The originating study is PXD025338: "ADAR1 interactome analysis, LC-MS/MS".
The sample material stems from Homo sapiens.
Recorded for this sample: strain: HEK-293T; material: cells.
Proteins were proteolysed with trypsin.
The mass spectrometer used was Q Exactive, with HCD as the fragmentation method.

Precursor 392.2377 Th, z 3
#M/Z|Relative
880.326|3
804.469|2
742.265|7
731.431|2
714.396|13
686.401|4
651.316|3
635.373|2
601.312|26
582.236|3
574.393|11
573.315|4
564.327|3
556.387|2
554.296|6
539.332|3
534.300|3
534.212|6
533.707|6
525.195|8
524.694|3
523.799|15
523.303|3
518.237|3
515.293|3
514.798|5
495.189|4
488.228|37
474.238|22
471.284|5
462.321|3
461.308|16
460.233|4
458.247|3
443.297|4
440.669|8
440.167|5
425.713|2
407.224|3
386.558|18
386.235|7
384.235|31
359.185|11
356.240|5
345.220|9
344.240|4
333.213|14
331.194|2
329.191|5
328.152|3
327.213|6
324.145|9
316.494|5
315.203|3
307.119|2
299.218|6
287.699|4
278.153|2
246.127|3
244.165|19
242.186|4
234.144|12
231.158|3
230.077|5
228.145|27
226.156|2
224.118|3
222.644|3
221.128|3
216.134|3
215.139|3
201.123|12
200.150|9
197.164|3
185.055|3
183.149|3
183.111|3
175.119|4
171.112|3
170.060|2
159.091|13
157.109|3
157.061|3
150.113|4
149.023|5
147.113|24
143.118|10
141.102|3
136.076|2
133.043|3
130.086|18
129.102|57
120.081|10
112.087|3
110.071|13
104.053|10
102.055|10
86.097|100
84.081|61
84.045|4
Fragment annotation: 147.11 [y1 +K]; 234.14 [y2 +S]; 333.21 [y3 +V]; 461.31 [y4 +K]; 231.16 [y4++]; 574.39 [y5 +L]; 287.70 [y5++]; 344.24 [y6++ +L]; 228.15 [b2 +RA]; 359.19 [b3 +M]; 488.23 [b4 +E]; 601.31 [b5 +L]; 714.40 [b6 +L]; 471.28 [b8++ +KV]; 514.80 [b9++ +S]; 129.10 [y1-H2O]; 130.09 [y1-NH3]; 216.13 [y2-H2O]; 315.20 [y3-H2O]; 443.30 [y4-H2O]; 222.64 [y4-NH3++]; 556.39 [y5-H2O]; 200.15 [a2]; 331.19 [a3]; 460.23 [a4]; 573.32 [a5]; 686.40 [a6]; 386.24 [parent-H2O+++]; 386.56 [parent-NH3+++]; 242.19 [int. LK]; 84.05 [imm. E-H2O]; 84.08 [imm. K-NH3]; 86.10 [imm. L/I]; 102.06 [imm. E]; 104.05 [imm. M]; 112.09 [imm. R-NH3]
Leading candidate: RAMELLKVSK
Match probability: 0.99
Not ruled out: none
PTMs: none
Elemental formula: C51H95N15O14S
Precursor mass error: +0.8 ppm
Bond coverage: 8 of 9
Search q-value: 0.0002
Source protein: Large ribosomal subunit protein eL36 (RPL36, Q9Y3U8)
Taxon: Homo sapiens
Order not shown by the fragments: R1-A2
Probable co-eluting peptide: RAVGIWHC(cam)GSC(cam)MK/4 at m/z 391.18, with 278.15 [y2]; 327.21 [b3]; 384.24 [b4]; 582.24 [y5]; 742.27 [y6]